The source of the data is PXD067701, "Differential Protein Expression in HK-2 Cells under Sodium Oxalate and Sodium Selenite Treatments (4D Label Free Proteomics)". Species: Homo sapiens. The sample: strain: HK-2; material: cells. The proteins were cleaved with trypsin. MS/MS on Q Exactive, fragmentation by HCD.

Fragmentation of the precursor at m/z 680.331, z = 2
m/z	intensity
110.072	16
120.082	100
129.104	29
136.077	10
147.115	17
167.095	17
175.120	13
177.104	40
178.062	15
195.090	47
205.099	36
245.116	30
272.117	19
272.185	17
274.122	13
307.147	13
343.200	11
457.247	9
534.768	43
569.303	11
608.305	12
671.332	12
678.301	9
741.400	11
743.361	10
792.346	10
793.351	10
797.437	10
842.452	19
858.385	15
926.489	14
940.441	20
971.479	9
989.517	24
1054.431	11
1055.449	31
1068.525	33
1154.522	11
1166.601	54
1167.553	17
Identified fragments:
y1 +K	147.115
y2 +C[Carbamidomethyl]	307.147
y6	743.361
y7 +D	858.385
y8 +L	971.479
y9 +P	1068.525
y9++	534.768
y10++ +F	608.305
y1-H2O	129.104
b3-H2O	274.122
p-H2O++	671.332
Imm-H	110.072
Imm-F	120.082
Sequence: GSFPLDHLGEC[Carbamidomethyl]K
Conf.: firm
Modified residues: carbamidomethylation on C11
Calculated monoisotopic mass: 1358.6289 Da
Share of listed intensity explained: 38%
Protein: Cytochrome c oxidase assembly protein COX19 (COX19, Q49B96)
Species: Homo sapiens